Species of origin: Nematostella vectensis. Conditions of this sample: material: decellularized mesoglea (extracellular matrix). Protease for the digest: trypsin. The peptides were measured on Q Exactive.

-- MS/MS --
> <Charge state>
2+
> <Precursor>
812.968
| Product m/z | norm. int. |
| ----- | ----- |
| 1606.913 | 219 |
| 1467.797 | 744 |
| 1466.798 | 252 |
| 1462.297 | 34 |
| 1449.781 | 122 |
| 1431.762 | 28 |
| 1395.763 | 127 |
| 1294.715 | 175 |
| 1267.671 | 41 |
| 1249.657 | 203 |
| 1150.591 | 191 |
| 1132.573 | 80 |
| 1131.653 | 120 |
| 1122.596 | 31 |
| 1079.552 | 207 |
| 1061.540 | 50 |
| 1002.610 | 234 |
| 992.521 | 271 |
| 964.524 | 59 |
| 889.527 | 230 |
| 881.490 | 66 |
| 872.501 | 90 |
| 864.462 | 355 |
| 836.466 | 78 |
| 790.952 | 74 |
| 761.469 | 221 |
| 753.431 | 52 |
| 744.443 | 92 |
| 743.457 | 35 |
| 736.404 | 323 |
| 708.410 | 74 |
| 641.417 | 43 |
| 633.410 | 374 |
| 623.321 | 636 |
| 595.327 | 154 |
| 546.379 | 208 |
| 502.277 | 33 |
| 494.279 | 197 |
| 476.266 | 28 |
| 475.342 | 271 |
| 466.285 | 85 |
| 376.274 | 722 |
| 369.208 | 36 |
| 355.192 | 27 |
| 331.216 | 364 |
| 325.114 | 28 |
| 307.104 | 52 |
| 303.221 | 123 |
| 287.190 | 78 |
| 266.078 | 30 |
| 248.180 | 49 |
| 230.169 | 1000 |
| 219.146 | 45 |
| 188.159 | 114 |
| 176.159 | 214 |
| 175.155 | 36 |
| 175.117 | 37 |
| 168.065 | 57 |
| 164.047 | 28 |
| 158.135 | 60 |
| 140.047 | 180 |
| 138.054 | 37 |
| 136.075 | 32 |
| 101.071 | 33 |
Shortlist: {"(tmt)-TYELQQSAVK(tmt)": "99%"}
Modifications: a TMT 6/10/11-plex tag on the N-terminus and a TMT 6/10/11-plex tag on K10
Calculated mass: 1623.9238 Da
Precursor neutral mass: 1623.921 Da
Stretches of unproven order: none
Matched peaks: 101.071 imm. Q; 136.075 imm. Y; 230.169 whole tag; 303.221 a1; 331.216 b1; 376.274 y1; 466.285 a2; 475.342 y2; 476.266 b2-H2O; 494.279 b2; 546.379 y3; 595.327 a3; 623.321 b3; 633.410 y4; 708.410 a4; 736.404 b4; 743.457 y5-H2O; 744.443 y5-NH3; 761.469 y5; 836.466 a5; 864.462 b5; 872.501 y6-NH3; 889.527 y6; 964.524 a6; 992.521 b6; 1002.610 y7; 1061.540 b7-H2O; 1079.552 b7; 1122.596 a8; 1131.653 y8; 1132.573 b8-H2O; 1150.591 b8; 1249.657 b9; 1294.715 y9